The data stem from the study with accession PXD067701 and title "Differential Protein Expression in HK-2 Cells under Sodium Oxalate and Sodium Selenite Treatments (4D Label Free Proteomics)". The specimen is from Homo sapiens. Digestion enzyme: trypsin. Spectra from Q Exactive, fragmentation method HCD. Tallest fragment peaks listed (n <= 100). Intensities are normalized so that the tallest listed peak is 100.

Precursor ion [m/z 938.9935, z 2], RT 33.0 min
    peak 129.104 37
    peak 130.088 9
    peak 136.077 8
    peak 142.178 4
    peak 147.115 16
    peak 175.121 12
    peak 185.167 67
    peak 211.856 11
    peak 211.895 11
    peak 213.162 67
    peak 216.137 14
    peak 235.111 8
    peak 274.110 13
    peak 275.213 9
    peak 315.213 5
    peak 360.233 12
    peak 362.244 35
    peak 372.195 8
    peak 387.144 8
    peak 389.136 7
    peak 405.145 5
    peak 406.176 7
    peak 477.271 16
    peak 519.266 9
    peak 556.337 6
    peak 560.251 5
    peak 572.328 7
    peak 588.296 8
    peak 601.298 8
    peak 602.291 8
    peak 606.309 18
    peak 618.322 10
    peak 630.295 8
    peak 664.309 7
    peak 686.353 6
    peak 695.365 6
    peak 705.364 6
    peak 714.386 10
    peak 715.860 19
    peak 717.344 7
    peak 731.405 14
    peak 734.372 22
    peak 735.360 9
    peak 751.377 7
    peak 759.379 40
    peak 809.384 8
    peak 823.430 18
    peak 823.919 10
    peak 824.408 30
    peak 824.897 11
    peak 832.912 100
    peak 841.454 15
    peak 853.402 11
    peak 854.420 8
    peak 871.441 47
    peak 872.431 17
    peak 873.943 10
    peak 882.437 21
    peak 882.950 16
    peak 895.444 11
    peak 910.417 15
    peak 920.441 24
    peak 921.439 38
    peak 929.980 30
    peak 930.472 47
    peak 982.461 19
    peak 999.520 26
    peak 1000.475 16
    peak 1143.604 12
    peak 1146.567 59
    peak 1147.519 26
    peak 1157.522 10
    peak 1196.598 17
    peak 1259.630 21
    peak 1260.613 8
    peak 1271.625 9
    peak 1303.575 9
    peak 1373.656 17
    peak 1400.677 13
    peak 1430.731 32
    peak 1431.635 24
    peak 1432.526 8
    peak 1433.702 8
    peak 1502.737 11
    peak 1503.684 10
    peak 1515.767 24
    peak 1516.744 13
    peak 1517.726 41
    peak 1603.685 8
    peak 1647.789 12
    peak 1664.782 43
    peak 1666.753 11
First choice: IVFSGNLFQHQEDSKK [near certain, 99%]
Elemental formula: C84H129N23O26 | Share of listed intensity explained: 64% | Backbone bonds with an ion: 14 of 15 | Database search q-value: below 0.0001 | Organism: Homo sapiens | Neutral mass: 1875.972 Da | Residues the ladder does not order: F8-Q9
Identified fragments: 129.104 = y1-H2O | 130.088 = y1-NH3 | 147.115 = y1 | 185.167 = a2 | 213.162 = b2 | 216.137 = int(SK) | 235.111 = int(FS) | 275.213 = y2 | 360.233 = b3 | 362.244 = y3 | 406.176 = int(FSGN) | 477.271 = y4 | 588.296 = y5-H2O | 601.298 = b6-NH3 | 606.309 = y5 | 618.322 = b6 | 714.386 = b7-NH3 | 715.860 = y12++ | 717.344 = y6-NH3 | 731.405 = b7 | 734.372 = y6 | 759.379 = y13++ | 823.919 = y14-H2O++ | 824.408 = y14-NH3++ | 832.912 = y14++ | 853.402 = y7-H2O | 854.420 = y7-NH3 | 871.441 = y7 | 873.943 = y15-NH3++ | 882.437 = y15++ | 929.980 = precursor-H2O++ | 930.472 = precursor-NH3++ | 982.461 = y8-NH3 | 1143.604 = b10 | 1146.567 = y9 | 1259.630 = y10 | 1373.656 = y11 | 1400.677 = b12 | 1430.731 = y12 | 1517.726 = y13 | 1647.789 = y14-NH3 | 1664.782 = y14